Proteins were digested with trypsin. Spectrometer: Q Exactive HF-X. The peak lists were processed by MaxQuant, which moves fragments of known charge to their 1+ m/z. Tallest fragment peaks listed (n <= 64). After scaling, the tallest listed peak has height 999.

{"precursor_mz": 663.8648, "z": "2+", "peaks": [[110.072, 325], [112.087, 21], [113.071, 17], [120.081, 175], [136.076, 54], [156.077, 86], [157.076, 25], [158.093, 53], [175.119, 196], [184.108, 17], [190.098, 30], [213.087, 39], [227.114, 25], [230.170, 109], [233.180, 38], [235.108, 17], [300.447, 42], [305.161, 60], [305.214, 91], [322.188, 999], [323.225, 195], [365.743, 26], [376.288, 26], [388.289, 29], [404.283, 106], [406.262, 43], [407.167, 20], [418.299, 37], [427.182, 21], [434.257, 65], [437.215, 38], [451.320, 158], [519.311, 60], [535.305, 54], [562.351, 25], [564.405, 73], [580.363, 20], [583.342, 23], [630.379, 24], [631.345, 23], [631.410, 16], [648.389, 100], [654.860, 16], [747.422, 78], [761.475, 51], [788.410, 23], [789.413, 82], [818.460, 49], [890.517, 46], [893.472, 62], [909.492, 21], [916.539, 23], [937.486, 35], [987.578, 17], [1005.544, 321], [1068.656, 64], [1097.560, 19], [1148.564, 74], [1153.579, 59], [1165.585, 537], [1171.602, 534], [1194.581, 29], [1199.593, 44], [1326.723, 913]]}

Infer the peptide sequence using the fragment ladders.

A precursor at m/z 663.8648 with charge 2+ means a neutral mass of 1325.715 Da.

y fragments, read from the C-terminus, starting with one water and one proton (19.018):
y1 175.119: +156.101 = R
y2 322.188: +147.069 = F
y3 437.215: +115.027 = D
y 893.472: +456.257 = an open gap
Last y ion to MH+: 433.25 = E with the terminal +304.21

b ladder, starting at 1.007 for a proton, read from the N-terminus:
b1 434.257: +433.250 = E with the terminal +304.21
b2 535.305: +101.048 = T
b3 648.389: +113.084 = L/I
b4 761.475: +113.086 = L/I
b5 890.517: +129.042 = a mass that would fit E
b6 1005.544: +115.027 = D
Step from the final b ion to the whole peptide (MH+ - H2O): 303.17 = a gap (could be F + R, in either order)

So far the sequence reads (tmtpro)-ETLL[gap 129.042]DFR, with masses in place of the unread parts. Leu and Ile weigh the same, so both are written L.

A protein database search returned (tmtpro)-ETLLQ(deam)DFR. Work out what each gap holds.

Q(deam) weighs 129.043, for the gap of 129.042.
Peptide mass: 1325.715 Da (calculated).

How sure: 99%
Peak labels: imm(R-NH3) at 112.087 | imm(F) at 120.081 | y1-NH3 at 158.093 | y1 at 175.119 | y2-NH3 at 305.161 | cleaved tag at 305.214 | y2 at 322.188 | a1 at 406.262 | b1 at 434.257 | y3 at 437.215 | b2 at 535.305 | b3-H2O at 630.379 | b3 at 648.389 | precursor-H2O++ at 654.860 | b4 at 761.475 | b5 at 890.517 | y7 at 893.472 | b6 at 1005.544 | precursor at 1326.723